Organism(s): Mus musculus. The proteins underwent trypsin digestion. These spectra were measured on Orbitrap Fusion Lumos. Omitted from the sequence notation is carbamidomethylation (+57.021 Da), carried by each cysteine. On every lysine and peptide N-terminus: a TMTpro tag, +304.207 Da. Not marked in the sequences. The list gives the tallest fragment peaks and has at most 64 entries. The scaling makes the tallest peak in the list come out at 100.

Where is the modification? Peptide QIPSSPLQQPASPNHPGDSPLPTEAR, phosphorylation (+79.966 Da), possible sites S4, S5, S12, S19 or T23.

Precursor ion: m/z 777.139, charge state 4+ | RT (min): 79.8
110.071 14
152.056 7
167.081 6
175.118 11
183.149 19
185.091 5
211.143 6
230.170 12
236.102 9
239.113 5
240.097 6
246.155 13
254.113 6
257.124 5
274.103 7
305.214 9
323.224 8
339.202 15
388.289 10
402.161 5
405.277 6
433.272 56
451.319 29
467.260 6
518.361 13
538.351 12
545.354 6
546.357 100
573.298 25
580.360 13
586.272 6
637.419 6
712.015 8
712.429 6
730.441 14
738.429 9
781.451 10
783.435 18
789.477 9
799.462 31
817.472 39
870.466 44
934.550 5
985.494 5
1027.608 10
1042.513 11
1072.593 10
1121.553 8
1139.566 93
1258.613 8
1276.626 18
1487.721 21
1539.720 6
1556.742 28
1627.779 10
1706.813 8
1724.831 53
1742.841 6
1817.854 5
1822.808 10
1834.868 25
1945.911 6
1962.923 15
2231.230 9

The site of modification is S12; the peptide is QIPSSPLQQPAS[Phospho]PNHPGDSPLPTEAR. Localization to S12 is in line with b5 at 817.472, b7 at 1027.608 and y17 at 1822.808; localization to S5 is not. The assignment to S12 agrees with y8 at 870.466, y12 at 1276.626 and y14 at 1487.721, while the assignment to S19 does not. On the basis of b4 at 730.441, b5 at 817.472 and y17 at 1822.808, the site that fits is S12, not S4.

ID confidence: secure, 99%
Assigned peaks:
110.071 immonium H
167.081 PS-H2O internal
175.118 y1
183.149 IP-CO internal
185.091 PS internal
211.143 IP internal
246.155 y2
257.124 QQ internal
305.214 intact tag
339.202 PLQ internal
405.277 a1
433.272 b1
467.260 PLQQ internal
518.361 a2
546.357 b2
573.298 y5
712.429 b4-H2O
730.441 b4
783.435 y7
789.477 a5
799.462 b5-H2O
817.472 b5
870.466 y8
985.494 y9
1027.608 b7
1042.513 y10
1121.553 y11-H2O
1139.566 y11
1258.613 y12-H2O
1276.626 y12
1487.721 y14
1556.742 y15-H3PO4
1627.779 y16-H3PO4
1724.831 y17-H3PO4
1822.808 y17